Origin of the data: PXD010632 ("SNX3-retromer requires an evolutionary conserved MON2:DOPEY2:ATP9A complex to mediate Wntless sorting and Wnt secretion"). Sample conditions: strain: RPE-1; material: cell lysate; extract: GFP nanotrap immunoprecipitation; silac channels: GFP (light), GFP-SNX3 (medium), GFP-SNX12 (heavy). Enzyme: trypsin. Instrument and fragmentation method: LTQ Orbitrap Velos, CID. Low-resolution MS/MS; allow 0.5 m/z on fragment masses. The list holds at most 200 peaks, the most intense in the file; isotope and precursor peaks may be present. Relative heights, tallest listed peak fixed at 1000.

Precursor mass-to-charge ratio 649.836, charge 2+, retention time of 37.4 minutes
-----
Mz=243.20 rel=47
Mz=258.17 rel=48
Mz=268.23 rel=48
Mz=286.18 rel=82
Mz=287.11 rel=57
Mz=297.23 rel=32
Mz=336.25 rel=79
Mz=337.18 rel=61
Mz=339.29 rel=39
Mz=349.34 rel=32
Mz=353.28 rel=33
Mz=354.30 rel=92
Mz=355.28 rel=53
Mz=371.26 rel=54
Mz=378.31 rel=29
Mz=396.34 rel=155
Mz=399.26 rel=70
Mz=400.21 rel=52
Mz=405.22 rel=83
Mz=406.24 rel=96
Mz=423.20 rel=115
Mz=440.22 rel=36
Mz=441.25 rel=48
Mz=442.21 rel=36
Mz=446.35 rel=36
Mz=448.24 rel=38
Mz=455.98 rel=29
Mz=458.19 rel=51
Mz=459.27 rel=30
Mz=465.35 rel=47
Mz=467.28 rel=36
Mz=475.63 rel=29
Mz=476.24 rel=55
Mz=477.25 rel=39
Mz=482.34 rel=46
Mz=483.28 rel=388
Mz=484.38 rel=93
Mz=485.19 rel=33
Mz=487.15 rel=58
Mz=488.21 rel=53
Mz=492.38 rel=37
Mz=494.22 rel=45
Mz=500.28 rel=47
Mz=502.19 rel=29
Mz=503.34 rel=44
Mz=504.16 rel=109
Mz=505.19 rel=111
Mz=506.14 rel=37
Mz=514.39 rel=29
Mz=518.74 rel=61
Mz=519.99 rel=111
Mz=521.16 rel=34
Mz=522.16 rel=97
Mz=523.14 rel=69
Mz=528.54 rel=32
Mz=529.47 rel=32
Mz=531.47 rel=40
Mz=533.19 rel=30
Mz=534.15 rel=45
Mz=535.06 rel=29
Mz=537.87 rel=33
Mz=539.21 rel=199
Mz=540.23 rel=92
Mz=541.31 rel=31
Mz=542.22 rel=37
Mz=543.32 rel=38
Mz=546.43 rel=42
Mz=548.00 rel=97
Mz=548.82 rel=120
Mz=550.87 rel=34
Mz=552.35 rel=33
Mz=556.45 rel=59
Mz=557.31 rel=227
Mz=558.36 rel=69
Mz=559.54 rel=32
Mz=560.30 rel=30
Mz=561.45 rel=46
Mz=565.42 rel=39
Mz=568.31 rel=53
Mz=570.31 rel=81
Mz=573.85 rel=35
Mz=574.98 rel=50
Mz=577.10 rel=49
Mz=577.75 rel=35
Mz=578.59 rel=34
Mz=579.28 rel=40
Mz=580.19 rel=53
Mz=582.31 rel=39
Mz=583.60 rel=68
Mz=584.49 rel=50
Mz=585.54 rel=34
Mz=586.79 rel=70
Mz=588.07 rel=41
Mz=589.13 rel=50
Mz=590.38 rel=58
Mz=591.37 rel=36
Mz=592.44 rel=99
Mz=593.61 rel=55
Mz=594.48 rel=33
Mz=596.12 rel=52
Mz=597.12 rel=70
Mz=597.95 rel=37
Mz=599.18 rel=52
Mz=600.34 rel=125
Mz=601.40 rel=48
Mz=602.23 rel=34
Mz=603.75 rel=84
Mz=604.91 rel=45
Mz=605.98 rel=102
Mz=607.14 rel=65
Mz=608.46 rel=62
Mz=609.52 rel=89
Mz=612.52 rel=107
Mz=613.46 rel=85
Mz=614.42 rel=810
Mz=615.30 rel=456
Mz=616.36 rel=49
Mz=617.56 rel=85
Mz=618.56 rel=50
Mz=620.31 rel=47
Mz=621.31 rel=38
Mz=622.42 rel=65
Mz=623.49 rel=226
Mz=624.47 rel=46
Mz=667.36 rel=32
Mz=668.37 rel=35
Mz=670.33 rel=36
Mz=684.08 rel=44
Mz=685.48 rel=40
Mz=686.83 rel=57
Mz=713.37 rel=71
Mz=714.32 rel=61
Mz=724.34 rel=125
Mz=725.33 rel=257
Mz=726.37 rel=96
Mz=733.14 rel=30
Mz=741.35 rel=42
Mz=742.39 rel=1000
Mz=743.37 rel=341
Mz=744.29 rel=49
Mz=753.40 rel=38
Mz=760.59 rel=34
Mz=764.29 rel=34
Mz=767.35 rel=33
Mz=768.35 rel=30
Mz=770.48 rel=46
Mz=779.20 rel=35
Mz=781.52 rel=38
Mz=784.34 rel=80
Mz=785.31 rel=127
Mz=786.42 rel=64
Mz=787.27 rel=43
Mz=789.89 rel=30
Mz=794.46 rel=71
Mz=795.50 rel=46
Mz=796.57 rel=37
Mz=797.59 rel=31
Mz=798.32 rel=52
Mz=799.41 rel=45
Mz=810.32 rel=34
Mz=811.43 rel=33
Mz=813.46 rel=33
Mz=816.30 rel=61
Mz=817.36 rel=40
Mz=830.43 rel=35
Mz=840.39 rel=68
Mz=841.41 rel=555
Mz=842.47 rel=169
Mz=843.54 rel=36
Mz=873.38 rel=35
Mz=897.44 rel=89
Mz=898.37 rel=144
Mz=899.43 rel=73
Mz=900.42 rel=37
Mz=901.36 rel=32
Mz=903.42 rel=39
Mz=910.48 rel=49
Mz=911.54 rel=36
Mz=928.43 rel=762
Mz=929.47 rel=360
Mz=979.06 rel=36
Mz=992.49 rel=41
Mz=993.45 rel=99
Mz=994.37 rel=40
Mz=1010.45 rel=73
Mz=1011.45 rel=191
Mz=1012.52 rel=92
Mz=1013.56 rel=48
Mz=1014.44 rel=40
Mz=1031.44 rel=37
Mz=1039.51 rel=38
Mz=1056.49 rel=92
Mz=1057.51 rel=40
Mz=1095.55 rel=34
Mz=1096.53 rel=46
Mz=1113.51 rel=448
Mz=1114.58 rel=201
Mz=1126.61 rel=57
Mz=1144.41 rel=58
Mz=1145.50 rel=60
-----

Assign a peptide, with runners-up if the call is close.
1) GQGQSVQMSGAIK[+8.0142] (prob. 0.99)

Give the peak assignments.
y2 at 268.23, y3 at 339.29, b4-17 at 354.30, y4 at 396.34, b5-18 at 440.22, b5 at 458.19, y5 at 483.28, y5 M+1 at 484.38, b6-18 at 539.21, b6 or y11^2 at 557.31, y6 at 614.42, y7-18 at 724.34, y7-17 at 725.33, y7-17 M+1 at 726.37, y7 at 742.39, y7 M+1 at 743.37, b8 at 816.30, b8 M+1 at 817.36, y8 at 841.41, y8 M+1 at 842.47, b9 at 903.42, y9 at 928.43, y9 M+1 at 929.47, b11 at 1031.44, y10 at 1056.49, y10 M+1 at 1057.51, y11 at 1113.51, y11 M+1 at 1114.58

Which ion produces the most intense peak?
m/z: 742.39 | Ion: y7 | Description: the last 7 residues (QMSGAIK), charge 1+